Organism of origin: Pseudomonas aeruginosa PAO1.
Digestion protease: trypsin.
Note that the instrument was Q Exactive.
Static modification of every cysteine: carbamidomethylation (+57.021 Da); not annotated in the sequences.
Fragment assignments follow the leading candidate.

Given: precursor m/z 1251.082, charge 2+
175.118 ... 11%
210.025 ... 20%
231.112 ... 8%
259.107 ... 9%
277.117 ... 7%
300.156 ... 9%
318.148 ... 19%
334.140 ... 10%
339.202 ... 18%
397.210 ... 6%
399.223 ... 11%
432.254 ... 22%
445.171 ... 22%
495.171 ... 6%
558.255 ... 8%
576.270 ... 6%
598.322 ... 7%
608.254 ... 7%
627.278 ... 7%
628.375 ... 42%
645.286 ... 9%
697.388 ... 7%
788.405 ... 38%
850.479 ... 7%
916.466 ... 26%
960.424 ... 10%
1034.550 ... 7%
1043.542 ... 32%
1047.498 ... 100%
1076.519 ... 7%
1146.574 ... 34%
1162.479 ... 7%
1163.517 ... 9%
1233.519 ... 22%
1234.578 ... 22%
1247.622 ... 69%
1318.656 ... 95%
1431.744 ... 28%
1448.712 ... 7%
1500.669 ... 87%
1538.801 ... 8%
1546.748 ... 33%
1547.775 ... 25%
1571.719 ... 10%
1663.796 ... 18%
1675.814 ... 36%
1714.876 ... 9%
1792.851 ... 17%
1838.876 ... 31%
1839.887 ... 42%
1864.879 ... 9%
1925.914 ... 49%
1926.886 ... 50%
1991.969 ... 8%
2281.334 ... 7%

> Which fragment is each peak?
175.12: y1
432.25: y4
628.38: y6
788.41: y7
916.47: y8
1047.50: y9
1146.57: y10
1247.62: y11
1318.66: y12
1431.74: y13
1546.75: y14
1675.81: y15
1838.88: y16
1925.91: y17
277.12: b2
576.27: b5
259.11: b2-H2O
445.17: b4-H2O
558.26: b5-H2O
645.29: b6-H2O
334.14: internal FEG
495.17: internal SYED
1839.89: y16 13C

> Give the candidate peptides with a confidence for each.
#1 EFEGLSYEDIATVMQCPVGTVR (0.90)
Apparently also in the isolation window: EGLPIQAESQTLASTTFQNYFR (2+, m/z 1251.12): b3 300.16, b4 397.21, y8 1076.52, y10 1234.58, y12 1448.71, y14 1663.80, y15 1792.85